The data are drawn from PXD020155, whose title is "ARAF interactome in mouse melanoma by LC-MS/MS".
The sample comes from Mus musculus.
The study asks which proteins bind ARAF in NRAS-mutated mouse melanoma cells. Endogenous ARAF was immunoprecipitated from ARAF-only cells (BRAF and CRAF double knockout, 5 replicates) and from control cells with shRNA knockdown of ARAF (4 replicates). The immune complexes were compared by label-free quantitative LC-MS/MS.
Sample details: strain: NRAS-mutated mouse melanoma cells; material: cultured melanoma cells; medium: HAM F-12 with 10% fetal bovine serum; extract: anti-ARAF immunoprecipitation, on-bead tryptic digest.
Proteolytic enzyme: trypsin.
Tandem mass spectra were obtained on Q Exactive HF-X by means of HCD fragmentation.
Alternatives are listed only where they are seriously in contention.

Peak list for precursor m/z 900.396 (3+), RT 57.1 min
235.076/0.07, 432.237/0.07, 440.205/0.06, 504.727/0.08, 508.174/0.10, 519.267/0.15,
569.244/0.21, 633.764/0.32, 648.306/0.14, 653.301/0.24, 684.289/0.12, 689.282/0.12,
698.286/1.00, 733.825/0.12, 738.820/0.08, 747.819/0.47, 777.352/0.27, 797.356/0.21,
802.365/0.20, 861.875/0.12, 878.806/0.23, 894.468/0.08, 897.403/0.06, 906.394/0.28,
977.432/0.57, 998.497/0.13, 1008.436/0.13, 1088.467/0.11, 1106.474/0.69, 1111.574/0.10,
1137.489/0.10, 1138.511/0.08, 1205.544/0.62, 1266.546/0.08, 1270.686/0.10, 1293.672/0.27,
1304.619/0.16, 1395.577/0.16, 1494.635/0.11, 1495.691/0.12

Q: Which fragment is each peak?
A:
y3	432.237
y4	519.267
y5	648.306
y6	777.352
y7	906.394
y8	977.432
y9	1106.474
y10	1205.544
y11	1304.619
y18++	1088.467
b5	653.301
b7++	440.205
b8	1008.436
b8++	504.727
b9	1137.489
b9++	569.244
b10++	633.764
b11	1395.577
b11++	698.286
b12	1494.635
b12++	747.819
b13++	797.356
b14++	861.875
b15++	897.403
b11-H2O++	689.282
b12-H2O++	738.820

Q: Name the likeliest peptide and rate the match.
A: HRTEEPEEEEEVVEAEEESWAR
Estimated confidence: 0.99